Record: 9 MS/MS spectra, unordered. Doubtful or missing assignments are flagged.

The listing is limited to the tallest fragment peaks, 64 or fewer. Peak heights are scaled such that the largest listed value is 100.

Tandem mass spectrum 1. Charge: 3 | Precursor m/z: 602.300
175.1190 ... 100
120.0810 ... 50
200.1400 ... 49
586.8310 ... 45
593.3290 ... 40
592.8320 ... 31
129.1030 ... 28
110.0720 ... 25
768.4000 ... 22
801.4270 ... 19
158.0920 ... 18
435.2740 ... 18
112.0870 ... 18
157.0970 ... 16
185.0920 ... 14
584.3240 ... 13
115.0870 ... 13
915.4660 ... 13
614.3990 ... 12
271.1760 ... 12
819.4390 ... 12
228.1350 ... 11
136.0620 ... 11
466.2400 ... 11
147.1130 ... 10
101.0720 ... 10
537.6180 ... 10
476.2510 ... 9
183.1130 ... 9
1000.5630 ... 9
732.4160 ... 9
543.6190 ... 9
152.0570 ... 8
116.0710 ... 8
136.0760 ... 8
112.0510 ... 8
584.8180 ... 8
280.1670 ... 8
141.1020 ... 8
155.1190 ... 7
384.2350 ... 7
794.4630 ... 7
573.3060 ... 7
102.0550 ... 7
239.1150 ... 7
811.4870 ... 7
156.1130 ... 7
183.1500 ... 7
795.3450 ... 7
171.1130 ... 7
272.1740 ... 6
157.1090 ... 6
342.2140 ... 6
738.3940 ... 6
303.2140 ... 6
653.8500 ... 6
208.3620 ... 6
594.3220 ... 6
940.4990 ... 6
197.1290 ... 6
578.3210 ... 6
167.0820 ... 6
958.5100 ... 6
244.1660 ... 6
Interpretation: SPLTHGSDVQS(ph)PTIKR via the M+2 peak
Certainty: likely, 70%
Lower-ranked matches: anything else (long shot, 30%)
Peak assignments:
101.0720 → imm Q
110.0720 → imm H
112.0870 → imm R-NH3
157.0970 → a2
157.1090 → y1-H2O
158.0920 → y1-NH3
167.0820 → b2-H2O
175.1190 → y1
185.0920 → b2
200.1400 → y3-NH3^2
280.1670 → b3-H2O
303.2140 → y2
342.2140 → y6-H3PO4^2
614.3990 → y5
653.8500 → y12-H3PO4^2
811.4870 → y7-H3PO4

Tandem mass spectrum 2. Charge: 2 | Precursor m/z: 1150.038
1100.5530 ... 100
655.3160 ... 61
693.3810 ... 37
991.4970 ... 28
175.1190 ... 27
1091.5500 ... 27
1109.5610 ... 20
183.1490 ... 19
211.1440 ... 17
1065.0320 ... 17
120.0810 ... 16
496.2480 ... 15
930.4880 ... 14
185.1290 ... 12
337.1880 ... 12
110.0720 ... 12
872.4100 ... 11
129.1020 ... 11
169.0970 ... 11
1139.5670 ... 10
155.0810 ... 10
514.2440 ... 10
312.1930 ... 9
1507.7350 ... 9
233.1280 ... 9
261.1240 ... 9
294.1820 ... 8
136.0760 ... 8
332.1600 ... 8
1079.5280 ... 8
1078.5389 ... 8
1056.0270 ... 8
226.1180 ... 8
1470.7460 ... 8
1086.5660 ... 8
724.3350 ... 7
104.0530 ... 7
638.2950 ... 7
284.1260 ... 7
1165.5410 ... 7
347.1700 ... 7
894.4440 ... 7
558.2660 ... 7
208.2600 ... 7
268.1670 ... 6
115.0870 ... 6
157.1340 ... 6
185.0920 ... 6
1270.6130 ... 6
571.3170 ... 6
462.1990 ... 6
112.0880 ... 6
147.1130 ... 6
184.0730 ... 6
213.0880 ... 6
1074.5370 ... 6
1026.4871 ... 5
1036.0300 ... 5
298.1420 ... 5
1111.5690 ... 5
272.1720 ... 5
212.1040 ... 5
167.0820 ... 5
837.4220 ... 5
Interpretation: ESVSFYNTVSRPAS(ph)PVGGHRA via the M+1 peak
Certainty: toss-up, 60%
Lower-ranked matches: anything else (toss-up, 40%)
Peak assignments:
110.0720 → imm H
112.0880 → imm R-NH3
120.0810 → imm F
136.0760 → imm Y
298.1420 → b3-H2O
693.3810 → y7
930.4880 → y10-H3PO4
1036.0300 → y20-H3PO4^2
1056.0270 → b20-H3PO4^2
1100.5530 → parent-H3PO4^2
1270.6130 → b11
1507.7350 → b14-H3PO4

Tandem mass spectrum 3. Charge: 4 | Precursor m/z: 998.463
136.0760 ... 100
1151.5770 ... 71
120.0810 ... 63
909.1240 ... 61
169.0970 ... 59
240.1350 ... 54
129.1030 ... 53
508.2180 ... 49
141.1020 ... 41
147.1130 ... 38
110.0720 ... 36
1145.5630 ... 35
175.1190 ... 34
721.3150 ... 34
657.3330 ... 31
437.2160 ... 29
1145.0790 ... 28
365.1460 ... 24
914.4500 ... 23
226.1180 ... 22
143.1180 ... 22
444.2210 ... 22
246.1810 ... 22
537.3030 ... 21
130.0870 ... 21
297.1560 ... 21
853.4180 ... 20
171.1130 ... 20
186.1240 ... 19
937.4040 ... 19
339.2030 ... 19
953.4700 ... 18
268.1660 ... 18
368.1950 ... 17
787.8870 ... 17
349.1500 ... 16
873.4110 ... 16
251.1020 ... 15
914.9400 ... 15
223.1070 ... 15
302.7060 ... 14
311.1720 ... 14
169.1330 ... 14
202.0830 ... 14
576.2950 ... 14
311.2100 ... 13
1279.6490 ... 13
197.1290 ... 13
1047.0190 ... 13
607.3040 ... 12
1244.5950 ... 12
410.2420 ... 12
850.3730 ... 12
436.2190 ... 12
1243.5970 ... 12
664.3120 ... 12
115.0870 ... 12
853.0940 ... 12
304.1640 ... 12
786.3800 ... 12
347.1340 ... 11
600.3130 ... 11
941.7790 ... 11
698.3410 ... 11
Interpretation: YSNVSFIGAQRPHGT(ph)PDPVSAVGSLYSNASEGGVGM(ox)ER via the M+1 peak
Certainty: long shot, 25%
Lower-ranked matches: YSNVS(ph)FIGAQRPHGTPDPVSAVGSLYSNASEGGVGM(ox)ER via the M+1 peak (long shot, 20%); YSNVSFIGAQRPHGTPDPVSAVGSLY(ph)SNASEGGVGM(ox)ER via the M+1 peak (long shot, 20%); YSNVSFIGAQRPHGTPDPVS(ph)AVGSLYSNASEGGVGM(ox)ER via the M+1 peak (long shot, 15%); anything else (long shot, 20%)
Peak assignments, taking the likeliest candidate:
110.0720 → imm H
120.0810 → imm F
136.0760 → imm Y
175.1190 → y1
223.1070 → a2
251.1020 → b2
304.1640 → y2
347.1340 → b3-H2O
365.1460 → b3
444.2210 → y4-CH4SO
508.2180 → y4
600.3130 → y6-CH4SO
657.3330 → y7-CH4SO
664.3120 → y6
786.3800 → y8-CH4SO
850.3730 → y8
873.4110 → b25^3
937.4040 → y9
1047.0190 → b20-H3PO4^2

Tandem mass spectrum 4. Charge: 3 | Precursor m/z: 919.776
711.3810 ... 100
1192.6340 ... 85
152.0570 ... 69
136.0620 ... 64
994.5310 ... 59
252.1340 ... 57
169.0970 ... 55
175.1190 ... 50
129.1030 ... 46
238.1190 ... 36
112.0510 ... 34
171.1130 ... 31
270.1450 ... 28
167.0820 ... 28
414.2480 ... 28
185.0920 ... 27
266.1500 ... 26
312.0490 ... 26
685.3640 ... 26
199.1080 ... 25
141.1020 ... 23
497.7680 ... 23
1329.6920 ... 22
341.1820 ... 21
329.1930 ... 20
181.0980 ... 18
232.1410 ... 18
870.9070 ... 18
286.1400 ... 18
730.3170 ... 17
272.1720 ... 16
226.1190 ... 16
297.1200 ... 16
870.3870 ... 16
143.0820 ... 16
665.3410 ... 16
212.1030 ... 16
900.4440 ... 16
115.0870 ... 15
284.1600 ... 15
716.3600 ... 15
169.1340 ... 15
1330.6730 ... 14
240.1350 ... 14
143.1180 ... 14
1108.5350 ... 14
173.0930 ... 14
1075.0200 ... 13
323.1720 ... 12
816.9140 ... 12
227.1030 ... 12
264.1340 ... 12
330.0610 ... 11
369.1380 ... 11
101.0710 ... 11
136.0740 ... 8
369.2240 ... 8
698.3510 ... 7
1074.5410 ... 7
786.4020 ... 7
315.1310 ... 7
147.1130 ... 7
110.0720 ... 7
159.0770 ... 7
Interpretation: AGTGDSKVTT(ph)PEPATAPTPSVPAEAPAR via the M+1 peak
Certainty: toss-up, 50%
Lower-ranked matches: AGTGDSKVT(ph)TPEPATAPTPSVPAEAPAR via the M+1 peak (long shot, 20%); AGTGDS(ph)KVTTPEPATAPTPSVPAEAPAR via the M+1 peak (long shot, 5%); AGTGDSKVTTPEPAT(ph)APTPSVPAEAPAR via the M+1 peak (long shot, 5%); anything else (long shot, 20%)
Peak assignments, taking the likeliest candidate:
101.0710 → a2
175.1190 → y1
212.1030 → b3-H2O
240.1350 → internal-APA
252.1340 → internal-PAT-H2O
266.1500 → internal-PSV-H2O
270.1450 → internal-PAT
284.1600 → internal-PSV
286.1400 → internal-TPS
341.1820 → internal-PATA
414.2480 → y4
497.7680 → y10^2
698.3510 → b8-H2O
711.3810 → y7
716.3600 → b8
900.4440 → b10-H3PO4
994.5310 → y10
1192.6340 → y12

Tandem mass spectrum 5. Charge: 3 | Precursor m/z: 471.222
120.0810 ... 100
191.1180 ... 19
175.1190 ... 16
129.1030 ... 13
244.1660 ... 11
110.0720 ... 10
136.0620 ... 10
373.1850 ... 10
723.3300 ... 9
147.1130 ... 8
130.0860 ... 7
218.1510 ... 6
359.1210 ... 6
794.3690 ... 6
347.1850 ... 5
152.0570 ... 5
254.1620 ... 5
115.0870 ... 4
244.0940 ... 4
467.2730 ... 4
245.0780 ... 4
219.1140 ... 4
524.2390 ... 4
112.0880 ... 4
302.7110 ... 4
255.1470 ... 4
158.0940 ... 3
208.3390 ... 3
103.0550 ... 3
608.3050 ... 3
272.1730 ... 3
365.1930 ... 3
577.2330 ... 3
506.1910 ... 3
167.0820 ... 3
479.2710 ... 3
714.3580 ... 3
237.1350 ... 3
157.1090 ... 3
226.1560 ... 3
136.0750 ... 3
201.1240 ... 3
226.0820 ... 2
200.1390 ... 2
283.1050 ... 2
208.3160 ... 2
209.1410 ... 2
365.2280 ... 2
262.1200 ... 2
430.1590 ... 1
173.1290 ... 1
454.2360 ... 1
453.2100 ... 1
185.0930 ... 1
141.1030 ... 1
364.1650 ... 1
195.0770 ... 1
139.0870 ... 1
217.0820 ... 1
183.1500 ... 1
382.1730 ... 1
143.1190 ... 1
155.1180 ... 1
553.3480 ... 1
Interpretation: none found

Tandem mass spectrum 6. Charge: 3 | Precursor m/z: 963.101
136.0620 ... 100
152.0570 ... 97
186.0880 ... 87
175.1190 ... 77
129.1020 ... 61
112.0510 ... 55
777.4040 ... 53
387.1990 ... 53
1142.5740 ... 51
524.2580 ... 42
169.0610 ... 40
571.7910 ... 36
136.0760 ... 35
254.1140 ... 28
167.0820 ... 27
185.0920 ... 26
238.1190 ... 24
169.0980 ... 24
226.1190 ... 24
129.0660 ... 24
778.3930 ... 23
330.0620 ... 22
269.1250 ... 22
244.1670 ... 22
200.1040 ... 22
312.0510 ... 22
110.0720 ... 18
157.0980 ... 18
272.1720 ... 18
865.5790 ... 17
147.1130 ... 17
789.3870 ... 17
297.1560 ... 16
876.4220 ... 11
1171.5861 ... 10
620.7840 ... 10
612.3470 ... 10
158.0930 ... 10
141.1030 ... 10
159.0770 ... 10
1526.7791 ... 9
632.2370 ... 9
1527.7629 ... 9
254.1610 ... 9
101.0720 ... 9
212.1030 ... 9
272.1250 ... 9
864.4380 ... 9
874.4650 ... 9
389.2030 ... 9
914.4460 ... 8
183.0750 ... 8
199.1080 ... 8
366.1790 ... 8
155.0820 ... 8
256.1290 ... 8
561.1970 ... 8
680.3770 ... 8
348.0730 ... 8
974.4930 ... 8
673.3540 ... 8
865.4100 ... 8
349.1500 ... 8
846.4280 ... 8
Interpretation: GQYDNAGGNVNATPSSLPAQS(ph)PGVHPDR via the M+1 peak
Certainty: very likely, 85%
Lower-ranked matches: anything else (long shot, 15%)
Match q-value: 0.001
Peak assignments:
101.0720 → imm Q
110.0720 → imm H
136.0760 → imm Y
158.0930 → a2
169.0610 → b2-NH3
175.1190 → y1
186.0880 → b2
254.1140 → internal-PSS-H2O
272.1250 → internal-PSS
297.1560 → internal-PAQ
349.1500 → b3
387.1990 → y3
389.2030 → y7^2
524.2580 → y4
561.1970 → b5-NH3
571.7910 → y11-H3PO4^2
620.7840 → y11^2
632.2370 → b6-NH3
777.4040 → y7
846.4280 → y8-H3PO4
974.4930 → y9-H3PO4
1142.5740 → y11-H3PO4
1526.7791 → y15-H3PO4

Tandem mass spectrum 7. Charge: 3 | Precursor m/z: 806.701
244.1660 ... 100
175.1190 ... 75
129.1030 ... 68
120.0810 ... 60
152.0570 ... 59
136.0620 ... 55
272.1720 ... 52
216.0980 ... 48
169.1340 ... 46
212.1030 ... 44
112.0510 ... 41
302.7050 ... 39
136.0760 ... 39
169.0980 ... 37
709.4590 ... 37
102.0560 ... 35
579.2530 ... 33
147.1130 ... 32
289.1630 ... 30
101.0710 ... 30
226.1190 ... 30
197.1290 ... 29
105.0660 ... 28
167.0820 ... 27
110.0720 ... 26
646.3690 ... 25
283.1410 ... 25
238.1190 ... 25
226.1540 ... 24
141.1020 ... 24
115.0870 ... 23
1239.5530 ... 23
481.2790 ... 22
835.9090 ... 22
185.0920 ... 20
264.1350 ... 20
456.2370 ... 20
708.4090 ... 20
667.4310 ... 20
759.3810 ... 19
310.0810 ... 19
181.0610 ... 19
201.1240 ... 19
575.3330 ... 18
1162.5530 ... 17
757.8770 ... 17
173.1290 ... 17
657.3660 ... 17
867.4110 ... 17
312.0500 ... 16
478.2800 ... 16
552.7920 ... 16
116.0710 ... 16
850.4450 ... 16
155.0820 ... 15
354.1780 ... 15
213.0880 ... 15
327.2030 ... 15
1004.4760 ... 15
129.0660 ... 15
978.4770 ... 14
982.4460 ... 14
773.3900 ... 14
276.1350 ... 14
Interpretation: GNQRPQGEQEDPVFQQPGT(ph)PK via the M+1 peak
Certainty: very likely, 90%
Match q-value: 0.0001
Peak assignments:
101.0710 → imm Q
102.0560 → imm E
120.0810 → imm F
129.1030 → y1-H2O
147.1130 → y1
226.1540 → y2-H2O
244.1660 → y2
327.2030 → y3-H3PO4
456.2370 → b4
481.2790 → y5-H3PO4
579.2530 → y5
867.4110 → b8
982.4460 → y8
1239.5530 → b11

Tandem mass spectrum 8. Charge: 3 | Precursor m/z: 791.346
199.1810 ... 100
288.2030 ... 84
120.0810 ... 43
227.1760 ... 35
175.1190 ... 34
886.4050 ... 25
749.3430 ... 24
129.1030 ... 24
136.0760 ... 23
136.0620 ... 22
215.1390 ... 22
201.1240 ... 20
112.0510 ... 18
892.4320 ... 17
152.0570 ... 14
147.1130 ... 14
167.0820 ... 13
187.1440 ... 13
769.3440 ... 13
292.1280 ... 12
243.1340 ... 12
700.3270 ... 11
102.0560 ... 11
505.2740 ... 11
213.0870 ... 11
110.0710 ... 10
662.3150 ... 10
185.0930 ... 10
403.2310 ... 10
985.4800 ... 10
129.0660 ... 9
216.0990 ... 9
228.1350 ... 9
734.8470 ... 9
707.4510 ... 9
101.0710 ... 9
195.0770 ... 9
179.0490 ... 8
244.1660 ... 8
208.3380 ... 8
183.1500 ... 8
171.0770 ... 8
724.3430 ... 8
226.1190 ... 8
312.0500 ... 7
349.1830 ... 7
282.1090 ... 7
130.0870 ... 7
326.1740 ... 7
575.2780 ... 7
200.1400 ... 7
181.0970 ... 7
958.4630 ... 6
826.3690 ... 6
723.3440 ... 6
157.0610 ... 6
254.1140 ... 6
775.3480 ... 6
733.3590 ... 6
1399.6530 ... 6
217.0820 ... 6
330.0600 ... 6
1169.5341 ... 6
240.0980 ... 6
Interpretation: LIETSSSSS(ph)PTSEVHSSGDDLR via the M+1 peak
Certainty: likely, 70%
Lower-ranked matches: LIETS(ph)SSSSPTSEVHSSGDDLR via the M+1 peak (long shot, 10%); LIETSS(ph)SSSPTSEVHSSGDDLR via the M+1 peak (long shot, 5%); LIET(ph)SSSSSPTSEVHSSGDDLR via the M+1 peak (long shot, 5%)
Peak assignments, taking the likeliest candidate:
102.0560 → imm E
110.0710 → imm H
175.1190 → y1
199.1810 → a2
215.1390 → internal-IE-CO
217.0820 → internal-SE
227.1760 → b2
243.1340 → internal-IE
288.2030 → y2
403.2310 → y3
575.2780 → y5
662.3150 → y6
700.3270 → y13^2
734.8470 → y14-H3PO4^2
749.3430 → y7
886.4050 → y8
985.4800 → y9
1399.6530 → y13

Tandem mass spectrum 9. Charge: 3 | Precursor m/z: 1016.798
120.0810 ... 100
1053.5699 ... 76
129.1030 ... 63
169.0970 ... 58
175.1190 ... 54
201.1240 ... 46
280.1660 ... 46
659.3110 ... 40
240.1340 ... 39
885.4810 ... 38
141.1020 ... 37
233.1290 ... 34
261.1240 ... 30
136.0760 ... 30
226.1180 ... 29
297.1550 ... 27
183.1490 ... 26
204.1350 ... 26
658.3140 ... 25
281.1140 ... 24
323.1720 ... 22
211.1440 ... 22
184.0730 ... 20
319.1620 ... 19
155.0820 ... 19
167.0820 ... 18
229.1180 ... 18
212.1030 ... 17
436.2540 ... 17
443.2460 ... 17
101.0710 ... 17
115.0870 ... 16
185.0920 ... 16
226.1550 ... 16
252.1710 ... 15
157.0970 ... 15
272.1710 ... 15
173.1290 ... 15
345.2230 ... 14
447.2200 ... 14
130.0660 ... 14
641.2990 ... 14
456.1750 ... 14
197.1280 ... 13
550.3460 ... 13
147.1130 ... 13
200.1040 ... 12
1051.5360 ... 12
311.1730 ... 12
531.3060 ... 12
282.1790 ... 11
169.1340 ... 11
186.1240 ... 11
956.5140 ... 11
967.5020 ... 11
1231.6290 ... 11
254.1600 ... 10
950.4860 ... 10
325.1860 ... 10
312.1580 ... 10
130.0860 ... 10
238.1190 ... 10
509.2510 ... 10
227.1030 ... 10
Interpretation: GPAGS(ph)WDRPYSASSSPYFPAPSLTSQPR via the M+2 peak
Certainty: long shot, 25%
Lower-ranked matches: GPAGSWDRPYSASSS(ph)PYFPAPSLTSQPR via the M+2 peak (long shot, 20%); GPAGSWDRPYS(ph)ASSSPYFPAPSLTSQPR via the M+2 peak (long shot, 15%); GPAGSWDRPY(ph)SASSSPYFPAPSLTSQPR via the M+2 peak (long shot, 10%); anything else (long shot, 30%)
Peak assignments, taking the likeliest candidate:
101.0710 → imm Q
120.0810 → imm F
136.0760 → imm Y
155.0820 → b2
175.1190 → y1
226.1180 → b3
254.1600 → y2-H2O
272.1710 → y2
443.2460 → y8^2
885.4810 → y8
956.5140 → y9
1053.5699 → y10

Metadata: This one is from Neurospora crassa. Protein cleavage by trypsin. The measurements were made on Q Exactive.